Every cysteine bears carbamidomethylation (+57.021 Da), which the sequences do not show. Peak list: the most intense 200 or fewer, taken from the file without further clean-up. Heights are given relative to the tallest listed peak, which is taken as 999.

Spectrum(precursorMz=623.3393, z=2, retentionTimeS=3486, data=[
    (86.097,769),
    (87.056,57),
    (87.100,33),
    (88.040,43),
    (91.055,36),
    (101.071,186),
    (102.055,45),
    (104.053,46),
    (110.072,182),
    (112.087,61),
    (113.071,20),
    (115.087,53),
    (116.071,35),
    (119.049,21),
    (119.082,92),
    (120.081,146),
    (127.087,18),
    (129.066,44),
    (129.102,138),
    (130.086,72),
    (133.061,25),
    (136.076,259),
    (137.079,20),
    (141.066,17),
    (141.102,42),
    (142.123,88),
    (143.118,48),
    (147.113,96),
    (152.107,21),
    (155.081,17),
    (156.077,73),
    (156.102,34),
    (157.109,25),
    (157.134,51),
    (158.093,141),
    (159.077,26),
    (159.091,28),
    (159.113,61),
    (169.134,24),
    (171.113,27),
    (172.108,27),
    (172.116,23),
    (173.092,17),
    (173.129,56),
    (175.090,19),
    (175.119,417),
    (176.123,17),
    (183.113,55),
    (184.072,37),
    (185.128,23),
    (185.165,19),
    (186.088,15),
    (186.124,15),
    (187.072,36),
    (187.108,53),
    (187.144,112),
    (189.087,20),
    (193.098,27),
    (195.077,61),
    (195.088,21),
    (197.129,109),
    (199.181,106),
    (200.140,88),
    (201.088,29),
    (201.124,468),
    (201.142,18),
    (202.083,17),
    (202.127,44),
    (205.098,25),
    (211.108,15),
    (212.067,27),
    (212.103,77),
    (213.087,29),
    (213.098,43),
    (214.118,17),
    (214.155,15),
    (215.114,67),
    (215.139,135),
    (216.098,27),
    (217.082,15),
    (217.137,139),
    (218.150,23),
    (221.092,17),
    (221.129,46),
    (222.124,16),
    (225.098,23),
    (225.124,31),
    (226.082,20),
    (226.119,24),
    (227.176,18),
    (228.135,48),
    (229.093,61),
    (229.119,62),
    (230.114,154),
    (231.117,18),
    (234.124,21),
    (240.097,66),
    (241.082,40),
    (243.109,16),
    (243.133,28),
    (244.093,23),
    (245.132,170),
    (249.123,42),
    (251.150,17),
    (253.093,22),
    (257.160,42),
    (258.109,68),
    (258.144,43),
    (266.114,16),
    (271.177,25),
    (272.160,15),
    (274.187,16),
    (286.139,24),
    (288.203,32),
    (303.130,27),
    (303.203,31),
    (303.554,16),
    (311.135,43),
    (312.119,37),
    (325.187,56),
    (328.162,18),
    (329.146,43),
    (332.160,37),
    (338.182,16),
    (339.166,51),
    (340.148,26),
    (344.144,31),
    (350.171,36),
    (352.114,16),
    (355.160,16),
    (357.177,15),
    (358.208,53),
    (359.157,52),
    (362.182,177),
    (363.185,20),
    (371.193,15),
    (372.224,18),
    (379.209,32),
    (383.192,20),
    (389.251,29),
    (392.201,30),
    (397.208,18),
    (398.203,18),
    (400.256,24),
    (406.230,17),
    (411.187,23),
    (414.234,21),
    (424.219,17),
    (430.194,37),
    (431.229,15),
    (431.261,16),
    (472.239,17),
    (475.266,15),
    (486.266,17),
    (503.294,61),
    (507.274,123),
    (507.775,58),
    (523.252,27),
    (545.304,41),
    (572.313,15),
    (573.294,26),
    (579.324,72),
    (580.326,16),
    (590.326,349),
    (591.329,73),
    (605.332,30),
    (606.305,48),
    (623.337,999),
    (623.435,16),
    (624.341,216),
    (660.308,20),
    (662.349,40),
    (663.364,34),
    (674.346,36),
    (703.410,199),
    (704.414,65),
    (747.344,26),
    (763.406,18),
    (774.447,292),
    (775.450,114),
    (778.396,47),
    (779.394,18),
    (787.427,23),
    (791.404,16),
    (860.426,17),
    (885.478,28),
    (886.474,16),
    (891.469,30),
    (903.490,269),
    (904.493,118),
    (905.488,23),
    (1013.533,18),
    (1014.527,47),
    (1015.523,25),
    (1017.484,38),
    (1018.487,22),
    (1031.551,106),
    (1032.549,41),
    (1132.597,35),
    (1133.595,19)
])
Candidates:
* ITQEAISNTLR | 90%
Modifications: none
Molecular formula: C52H92N16O19
Calculated mass: 1244.6725 Da
Error: -6.8 ppm
Organism: Staphylococcus aureus
Precursor neutral mass: 1244.664 Da
Order not fixed by the main ion series: none
Marked peaks: y1 +R (175.119), y2 +L (288.203), y3 +T (389.251), y4 +N (503.294), y5 +S (590.326), y6 +I (703.410), y7 +A (774.447), y8 +E (903.490), y9 +Q (1031.551), y10 +T (1132.597), b2 +IT (215.139), b4 +QE (472.239), y1-H2O (157.109), y1-NH3 (158.093), y2-NH3 (271.177), y3-NH3 (372.224), y4-NH3 (486.266), y5-H2O (572.313), y5-NH3 (573.294), y8-H2O (885.478), y9-H2O (1013.533), y9-NH3 (1014.527), y9-H2O(2+) (507.274), b2-H2O (197.129), b3-H2O (325.187), a2 (187.144), internal AIS (272.160), internal SNT (303.130), internal QEA-H2O (311.135), internal QEA (329.146), internal TQE (359.157), internal TQEA (430.194), immonium L/I (86.097), immonium N (87.056), immonium Q (101.071), immonium E (102.055), immonium R-NH3 (112.087), immonium L/I M+1 (87.100), y1 M+1 (176.123), y9-H2O(2+) M+1 (507.775), y5 M+1 (591.329), y6 M+1 (704.414), y7 M+1 (775.450), y8-H2O M+1 (886.474), y8 M+1 (904.493), y8 M+2 (905.488), y9-NH3 M+1 (1015.523), y9 M+1 (1032.549), y10 M+1 (1133.595)

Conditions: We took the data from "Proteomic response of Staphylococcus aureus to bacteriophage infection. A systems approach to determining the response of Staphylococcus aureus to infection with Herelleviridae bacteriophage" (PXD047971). In terms of species, the sample is from Staphylococcus aureus. Recorded for this sample: strain: SA191REV (sequence type 239); material: cells; medium: LB. Digested with trypsin. Analysis was carried out on Q Exactive HF.